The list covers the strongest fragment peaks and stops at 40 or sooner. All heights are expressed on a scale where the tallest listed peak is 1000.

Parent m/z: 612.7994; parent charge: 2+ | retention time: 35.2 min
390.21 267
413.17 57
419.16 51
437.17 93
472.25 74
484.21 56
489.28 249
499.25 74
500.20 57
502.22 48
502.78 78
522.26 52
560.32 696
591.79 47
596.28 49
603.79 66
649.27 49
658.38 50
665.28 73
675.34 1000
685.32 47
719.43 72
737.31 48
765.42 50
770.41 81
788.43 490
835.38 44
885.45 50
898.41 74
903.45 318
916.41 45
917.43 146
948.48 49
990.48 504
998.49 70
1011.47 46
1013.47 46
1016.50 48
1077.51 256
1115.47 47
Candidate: FSSDLDAVSQR (0.99)
Modifications: none | Backbone bonds with an ion: 8 of 10 | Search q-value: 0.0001 | Residues the ladder does not order: S9-R11
Peak assignments:
* 390.21 = y3
* 419.16 = b4-H2O
* 437.17 = b4
* 472.25 = y4-NH3
* 489.28 = y4
* 560.32 = y5
* 603.79 = parent-H2O++
* 665.28 = b6
* 675.34 = y6
* 770.41 = y7-H2O
* 788.43 = y7
* 835.38 = b8
* 885.45 = y8-H2O
* 903.45 = y8
* 990.48 = y9
* 1077.51 = y10

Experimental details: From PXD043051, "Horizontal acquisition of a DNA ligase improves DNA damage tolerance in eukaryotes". The sample under study is from Adineta vaga. The sample: material: whole animal soluble protein extract. Proteins were digested with trypsin. Mass spectrometer: timsTOF Pro.